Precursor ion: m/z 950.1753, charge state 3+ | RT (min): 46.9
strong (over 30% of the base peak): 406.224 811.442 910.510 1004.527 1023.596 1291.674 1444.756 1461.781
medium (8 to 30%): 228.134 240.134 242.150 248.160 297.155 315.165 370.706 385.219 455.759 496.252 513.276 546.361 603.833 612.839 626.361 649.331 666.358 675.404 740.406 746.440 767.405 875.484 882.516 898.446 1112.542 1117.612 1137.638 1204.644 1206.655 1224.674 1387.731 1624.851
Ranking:
1. RIDQINAVLNSYGISSIEEAEK[+57.0215]ITK	likely, 70%
Matched peaks: y2 at 248.160, y4 at 546.361, y5 at 675.404, y6 at 746.440, y7 at 875.484, y8 at 1004.527, y9 at 1117.612, y10 at 1204.644, y11 at 1291.674, y13 at 1461.781, y14 at 1624.851, b3 at 385.219, b4 at 513.276, b5 at 626.361, b6 at 740.406, b6++ at 370.706, b7 at 811.442, b7++ at 406.224, b8 at 910.510, b8++ at 455.759, b9 at 1023.596, b10 at 1137.638, b11 at 1224.674, b11++ at 612.839, b12 at 1387.731, b13 at 1444.756, b4-NH3 at 496.252, b11-H2O at 1206.655, b11-H2O++ at 603.833, a8 at 882.516, internal IN at 228.134, internal QI at 242.150, internal EK[+57.0215]-H2O at 297.155, internal EK[+57.0215] at 315.165

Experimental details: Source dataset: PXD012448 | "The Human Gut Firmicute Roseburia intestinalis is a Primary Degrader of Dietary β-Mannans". The sample material stems from Roseburia intestinalis L1-82. Conditions of this sample: strain: L1-82; genome: PRJNA30005; medium: YCFA with 0.5% glucose; time: mid-exponential phase. Peptides were produced with trypsin as the protease. Setup: Q Exactive, HCD.